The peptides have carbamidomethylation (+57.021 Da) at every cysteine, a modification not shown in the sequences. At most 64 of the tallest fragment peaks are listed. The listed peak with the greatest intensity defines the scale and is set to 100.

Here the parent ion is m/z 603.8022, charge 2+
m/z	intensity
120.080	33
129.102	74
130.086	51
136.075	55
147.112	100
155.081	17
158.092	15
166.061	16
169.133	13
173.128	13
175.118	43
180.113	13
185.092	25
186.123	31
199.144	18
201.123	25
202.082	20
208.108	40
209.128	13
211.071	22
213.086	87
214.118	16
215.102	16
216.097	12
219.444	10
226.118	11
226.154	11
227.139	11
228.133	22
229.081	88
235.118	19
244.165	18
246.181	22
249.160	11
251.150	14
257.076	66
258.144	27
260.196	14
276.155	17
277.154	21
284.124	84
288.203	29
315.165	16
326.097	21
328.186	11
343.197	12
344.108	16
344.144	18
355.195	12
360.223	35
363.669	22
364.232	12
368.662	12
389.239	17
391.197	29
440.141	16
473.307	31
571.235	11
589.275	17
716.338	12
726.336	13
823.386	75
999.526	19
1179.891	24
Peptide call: [Delta:H(2)C(2)]-DDSNLYINVK - fairly confident
Modifications: an acetaldehyde adduct on the N-terminus | Error: -2.5 ppm | Intensity explained: 37% | Bond coverage: 7 of 9 | Protein match: C-1-tetrahydrofolate synthase, cytoplasmic (MTHFD1, P11586) | Species: Homo sapiens | Precursor neutral mass: 1205.590 Da
Matched peaks: y1-H2O+ 129.10, y1-NH3+ 130.09, imm(Y) 136.08, y1+ 147.11, a2+ 229.08, y2+ 246.18, b2+ 257.08, int SNL 315.17, b3-H2O+ 326.10, y3-NH3+ 343.20, b3+ 344.11, y3+ 360.22, int NLY 391.20, b4-H2O+ 440.14, y4+ 473.31, b5+ 571.24

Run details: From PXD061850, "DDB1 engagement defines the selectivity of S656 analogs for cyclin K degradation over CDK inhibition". Sampled organism(s): Homo sapiens. Sample conditions: strain: OCI-AML5; material: cells. Peptides were generated by digestion with trypsin. MS/MS on Q Exactive HF, fragmentation by HCD.